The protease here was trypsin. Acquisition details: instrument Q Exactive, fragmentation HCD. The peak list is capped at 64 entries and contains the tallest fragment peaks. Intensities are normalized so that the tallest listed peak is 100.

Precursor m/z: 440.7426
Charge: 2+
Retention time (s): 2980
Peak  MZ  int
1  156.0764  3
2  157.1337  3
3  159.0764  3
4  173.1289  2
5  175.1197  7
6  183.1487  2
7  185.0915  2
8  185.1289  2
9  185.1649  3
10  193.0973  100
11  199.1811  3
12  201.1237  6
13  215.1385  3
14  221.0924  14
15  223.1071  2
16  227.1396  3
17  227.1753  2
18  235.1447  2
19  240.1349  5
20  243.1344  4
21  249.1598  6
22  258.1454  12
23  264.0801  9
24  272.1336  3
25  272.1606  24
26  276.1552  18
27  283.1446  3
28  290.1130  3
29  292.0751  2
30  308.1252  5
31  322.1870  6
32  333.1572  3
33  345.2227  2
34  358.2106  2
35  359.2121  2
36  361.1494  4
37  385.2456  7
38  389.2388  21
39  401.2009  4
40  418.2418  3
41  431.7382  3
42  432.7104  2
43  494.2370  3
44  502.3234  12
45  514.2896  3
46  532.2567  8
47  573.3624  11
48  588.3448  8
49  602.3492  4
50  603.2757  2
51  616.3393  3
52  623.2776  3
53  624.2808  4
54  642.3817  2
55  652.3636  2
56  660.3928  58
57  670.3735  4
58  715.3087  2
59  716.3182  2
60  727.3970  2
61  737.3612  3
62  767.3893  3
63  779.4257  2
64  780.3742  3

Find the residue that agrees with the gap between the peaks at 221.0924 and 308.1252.
Peak-to-peak difference 87.0328; matches serine (S), residue mass 87.0320.

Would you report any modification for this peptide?
No modifications to list.

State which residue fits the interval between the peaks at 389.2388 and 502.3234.
The residue mass of leucine or isoleucine (L/I) is 113.0841, which matches the gap of 113.0846.

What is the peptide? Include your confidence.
{"GYSAIIEK": "99%"}

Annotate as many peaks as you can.
276.16 [y2] | 389.24 [y3] | 502.32 [y4] | 573.36 [y5] | 660.39 [y6] | 221.09 [b2] | 308.13 [b3] | 258.15 [y2-H2O] | 642.38 [y6-H2O] | 322.19 [y6-NH3++] | 290.11 [b3-H2O] | 361.15 [b4-H2O] | 193.10 [a2] | 431.74 [parent-H2O++] | 157.13 [int AI-CO] | 159.08 [int SA] | 185.13 [int AI] | 199.18 [int II-CO] | 215.14 [int IE-CO] | 227.18 [int II] | 243.13 [int IE] | 272.16 [int SAI] | 385.25 [int SAII]